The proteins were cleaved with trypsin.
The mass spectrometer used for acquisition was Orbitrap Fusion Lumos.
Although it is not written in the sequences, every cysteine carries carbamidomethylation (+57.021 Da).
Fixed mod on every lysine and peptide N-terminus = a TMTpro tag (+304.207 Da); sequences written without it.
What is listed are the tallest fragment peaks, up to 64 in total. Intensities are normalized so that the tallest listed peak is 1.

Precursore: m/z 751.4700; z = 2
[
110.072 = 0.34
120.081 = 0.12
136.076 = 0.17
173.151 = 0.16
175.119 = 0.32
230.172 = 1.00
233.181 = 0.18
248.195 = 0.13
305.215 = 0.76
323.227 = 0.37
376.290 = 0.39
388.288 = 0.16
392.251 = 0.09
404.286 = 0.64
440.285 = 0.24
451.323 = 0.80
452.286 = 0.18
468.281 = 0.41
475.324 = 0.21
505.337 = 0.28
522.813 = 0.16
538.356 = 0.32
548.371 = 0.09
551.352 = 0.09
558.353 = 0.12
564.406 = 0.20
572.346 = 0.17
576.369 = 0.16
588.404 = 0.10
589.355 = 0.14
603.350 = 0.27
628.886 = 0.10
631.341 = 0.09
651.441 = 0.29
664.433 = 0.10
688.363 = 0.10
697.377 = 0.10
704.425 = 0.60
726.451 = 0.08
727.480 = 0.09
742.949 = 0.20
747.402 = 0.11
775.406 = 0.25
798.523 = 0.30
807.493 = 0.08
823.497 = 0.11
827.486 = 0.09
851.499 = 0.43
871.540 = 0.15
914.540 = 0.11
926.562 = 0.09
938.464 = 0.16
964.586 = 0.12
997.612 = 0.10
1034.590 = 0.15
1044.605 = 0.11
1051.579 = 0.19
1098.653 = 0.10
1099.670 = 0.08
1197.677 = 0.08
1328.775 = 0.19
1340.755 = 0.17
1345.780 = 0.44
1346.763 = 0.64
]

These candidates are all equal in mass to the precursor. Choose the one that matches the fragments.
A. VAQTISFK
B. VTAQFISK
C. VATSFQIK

(B)
For the b and y ions, the match counts are 5 for A, 12 for B and 7 for C.

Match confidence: confident, 99%
Peaks accounted for:
120.081	imm. F
305.215	intact tag
376.290	a1
404.286	b1
451.323	y1
505.337	b2
538.356	y2
548.371	a3
558.353	b3-H2O
576.369	b3
651.441	y3
704.425	b4
742.949	precursor-NH3^2
851.499	b5
926.562	y5
964.586	b6
997.612	y6
1034.590	b7-NH3
1098.653	y7